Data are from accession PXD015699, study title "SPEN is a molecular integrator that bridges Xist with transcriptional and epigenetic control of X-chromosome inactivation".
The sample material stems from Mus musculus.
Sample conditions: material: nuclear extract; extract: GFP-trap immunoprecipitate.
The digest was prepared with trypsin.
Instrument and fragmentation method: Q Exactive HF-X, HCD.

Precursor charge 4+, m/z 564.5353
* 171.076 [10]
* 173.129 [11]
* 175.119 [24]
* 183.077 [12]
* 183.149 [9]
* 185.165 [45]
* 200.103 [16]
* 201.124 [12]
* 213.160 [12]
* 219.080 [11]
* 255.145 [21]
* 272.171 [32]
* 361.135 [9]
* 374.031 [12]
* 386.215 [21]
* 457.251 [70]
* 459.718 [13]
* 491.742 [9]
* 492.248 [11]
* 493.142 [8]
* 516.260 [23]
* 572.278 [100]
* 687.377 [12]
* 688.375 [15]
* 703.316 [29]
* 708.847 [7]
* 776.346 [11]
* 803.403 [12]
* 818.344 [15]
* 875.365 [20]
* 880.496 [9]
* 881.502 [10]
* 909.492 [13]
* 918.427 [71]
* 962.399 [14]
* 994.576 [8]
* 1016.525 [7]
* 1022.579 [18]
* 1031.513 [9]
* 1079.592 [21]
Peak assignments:
- 175.12: y1
- 272.17: y2
- 386.22: y3
- 457.25: y4
- 572.28: y5
- 703.32: y6
- 818.34: y7
- 875.37: y8
- 962.40: y9
- 200.10: b2
- 909.49: b8
- 1022.58: b9
- 1079.59: b10
- 255.15: y2-NH3
- 183.08: b2-NH3
- 994.58: a9
- 361.14: int(TSGD)
ID: AQTQRPNLIGLTSGDMDANPR
Probability: 0.99
Matched intensity: 56%
Bond coverage: 13 of 20
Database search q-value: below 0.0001
Source protein: RNA-binding protein 27 (Rbm27, Q5SFM8)
Location: 511-531
Species: Mus musculus
Neutral mass: 2254.112 Da
Residues whose order the peaks leave open: A1-Q2, T3-L8, L11-T12